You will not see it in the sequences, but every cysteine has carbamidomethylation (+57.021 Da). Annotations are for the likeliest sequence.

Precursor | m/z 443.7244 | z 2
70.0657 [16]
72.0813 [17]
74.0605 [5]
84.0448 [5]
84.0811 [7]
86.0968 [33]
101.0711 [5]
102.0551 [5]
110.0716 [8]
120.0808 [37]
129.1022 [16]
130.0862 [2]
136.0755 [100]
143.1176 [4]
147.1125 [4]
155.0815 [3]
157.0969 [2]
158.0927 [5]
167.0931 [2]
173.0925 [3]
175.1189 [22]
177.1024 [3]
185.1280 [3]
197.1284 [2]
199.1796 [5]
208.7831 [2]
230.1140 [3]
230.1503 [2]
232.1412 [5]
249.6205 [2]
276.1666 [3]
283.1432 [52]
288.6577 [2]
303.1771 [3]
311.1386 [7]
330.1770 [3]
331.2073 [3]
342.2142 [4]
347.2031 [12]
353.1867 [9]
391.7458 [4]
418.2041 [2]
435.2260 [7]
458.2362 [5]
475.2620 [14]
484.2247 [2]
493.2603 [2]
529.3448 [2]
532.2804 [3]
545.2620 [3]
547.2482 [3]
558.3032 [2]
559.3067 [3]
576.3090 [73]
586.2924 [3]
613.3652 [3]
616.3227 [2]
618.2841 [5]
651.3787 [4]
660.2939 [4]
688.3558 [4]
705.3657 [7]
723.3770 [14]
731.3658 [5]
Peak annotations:
mz,ion
175.1189,y1
276.1666,y2
347.2031,y3
475.2620,y4
576.3090,y5
288.6577,y5++
723.3770,y6
311.1386,b2
158.0927,y1-NH3
330.1770,y3-NH3
458.2362,y4-NH3
558.3032,y5-H2O
705.3657,y6-H2O
353.1867,y6-H2O++
283.1432,a2
155.0815,internal AT-H2O
173.0925,internal AT
230.1140,internal TQ
74.0605,Imm-T
84.0448,Imm-Q-NH3
101.0711,Imm-Q
120.0808,Imm-F
136.0755,Imm-Y
Best candidate: YFTQATR, 99%
Formula: C40H59N11O12; Monoisotopic mass: 885.4345 Da; Precursor mass error: -0.2 ppm; Matched intensity: 66%; Cleavages seen: 6 of 6; Protein: ESX secretion-associated protein EspG (RAM_44895, A0A9R0P6Y1); Residues the ladder does not order: none

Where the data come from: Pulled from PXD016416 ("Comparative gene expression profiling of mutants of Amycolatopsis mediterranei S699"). Species of origin: Amycolatopsis mediterranei S699. Experimental condition: material: cells. Proteins were cut into peptides with trypsin. MS/MS acquired on Q Exactive.